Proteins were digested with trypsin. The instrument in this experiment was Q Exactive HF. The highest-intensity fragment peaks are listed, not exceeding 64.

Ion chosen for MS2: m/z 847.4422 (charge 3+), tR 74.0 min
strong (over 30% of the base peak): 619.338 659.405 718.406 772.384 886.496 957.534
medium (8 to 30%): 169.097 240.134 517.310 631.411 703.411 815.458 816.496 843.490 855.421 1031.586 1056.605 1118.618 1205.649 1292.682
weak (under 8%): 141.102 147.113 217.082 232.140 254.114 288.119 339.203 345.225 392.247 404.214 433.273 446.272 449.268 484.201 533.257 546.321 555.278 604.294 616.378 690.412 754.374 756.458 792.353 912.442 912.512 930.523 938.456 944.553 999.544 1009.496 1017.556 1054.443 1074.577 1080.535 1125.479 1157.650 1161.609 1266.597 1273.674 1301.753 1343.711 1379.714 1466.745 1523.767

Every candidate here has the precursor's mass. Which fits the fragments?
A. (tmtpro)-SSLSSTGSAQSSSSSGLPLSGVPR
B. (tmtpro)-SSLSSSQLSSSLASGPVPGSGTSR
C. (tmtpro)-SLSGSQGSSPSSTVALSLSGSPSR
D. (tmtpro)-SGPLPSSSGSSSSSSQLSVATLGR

(tmtpro)-SGPLPSSSGSSSSSSQLSVATLGR (D). b and y ions with a match: 1 for A, 1 for B, 1 for C and 25 for D.

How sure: 99%
Peak annotations: 232.140 = y2 | 345.225 = y3 | 446.272 = y4 | 517.310 = y5 | 616.378 = y6 | 703.411 = y7 | 816.496 = y8 | 944.553 = y9 | 1031.586 = y10 | 1118.618 = y11 | 1205.649 = y12 | 1292.682 = y13 | 1379.714 = y14 | 1466.745 = y15 | 1523.767 = y16 | 392.247 = b1 | 449.268 = b2 | 546.321 = b3 | 659.405 = b4 | 756.458 = b5 | 843.490 = b6 | 930.523 = b7 | 1017.556 = b8 | 1074.577 = b9 | 1161.609 = b10 | 912.512 = b7-H2O | 999.544 = b8-H2O | 631.411 = a4